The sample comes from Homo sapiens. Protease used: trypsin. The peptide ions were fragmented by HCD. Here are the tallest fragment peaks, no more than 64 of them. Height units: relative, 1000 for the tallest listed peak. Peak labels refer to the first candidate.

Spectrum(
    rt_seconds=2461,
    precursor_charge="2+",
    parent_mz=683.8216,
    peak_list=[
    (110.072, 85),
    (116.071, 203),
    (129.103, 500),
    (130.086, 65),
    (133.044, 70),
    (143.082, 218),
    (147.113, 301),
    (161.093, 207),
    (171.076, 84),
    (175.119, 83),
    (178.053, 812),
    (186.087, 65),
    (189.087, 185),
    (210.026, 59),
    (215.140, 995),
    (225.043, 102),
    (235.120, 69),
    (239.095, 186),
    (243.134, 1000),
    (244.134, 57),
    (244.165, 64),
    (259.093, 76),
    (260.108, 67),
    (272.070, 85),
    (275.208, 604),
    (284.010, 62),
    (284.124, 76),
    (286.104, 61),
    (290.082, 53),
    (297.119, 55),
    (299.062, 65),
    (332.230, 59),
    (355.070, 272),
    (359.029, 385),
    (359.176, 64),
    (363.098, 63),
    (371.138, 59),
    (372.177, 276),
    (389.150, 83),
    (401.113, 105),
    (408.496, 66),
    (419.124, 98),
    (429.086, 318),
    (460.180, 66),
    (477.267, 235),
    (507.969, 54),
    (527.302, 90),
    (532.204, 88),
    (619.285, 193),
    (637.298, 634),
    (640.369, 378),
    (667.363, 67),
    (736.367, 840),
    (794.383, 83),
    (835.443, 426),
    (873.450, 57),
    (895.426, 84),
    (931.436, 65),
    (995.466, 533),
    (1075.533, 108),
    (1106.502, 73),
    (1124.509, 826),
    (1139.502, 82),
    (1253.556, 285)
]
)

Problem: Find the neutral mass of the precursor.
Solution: 1365.629 Da, obtained as 2 × (m/z − 1.00728).

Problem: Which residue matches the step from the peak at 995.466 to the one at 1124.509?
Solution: The separation is 129.043, consistent with glutamate (E) at residue mass 129.043.

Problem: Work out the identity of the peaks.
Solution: {"y1-H2O": 129.103, "y1-NH3": 130.086, "immonium C(cam)": 133.044, "y1": 147.113, "a2": 215.140, "b2": 243.134, "int(EE)": 259.093, "int(C(cam)V)": 260.108, "int(EC(cam)-H2O)": 272.070, "y2": 275.208, "int(EC(cam))": 290.082, "int(C(cam)VV)": 359.176, "int(C(cam)SD)": 363.098, "int(EC(cam)V-H2O)": 371.138, "b3": 372.177, "int(EC(cam)V)": 389.150, "int(EEC(cam)-H2O)": 401.113, "int(EEC(cam))": 419.124, "y4": 477.267, "b4": 532.204, "y5-H2O": 619.285, "y5": 637.298, "y6": 736.367, "y8": 995.466, "y9-H2O": 1106.502, "y9": 1124.509, "y10": 1253.556}

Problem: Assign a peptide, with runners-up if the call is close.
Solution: IEEC(cam)VVC(cam)SDKK
How sure: very high

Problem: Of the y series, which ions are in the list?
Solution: y1, y2, y4, y5, y6, y8, y9 and y10.

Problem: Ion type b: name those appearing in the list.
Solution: b2, b3 and b4.

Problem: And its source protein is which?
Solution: E3 ubiquitin-protein ligase MIB1 (MIB1, Q86YT6), residues 863 to 873.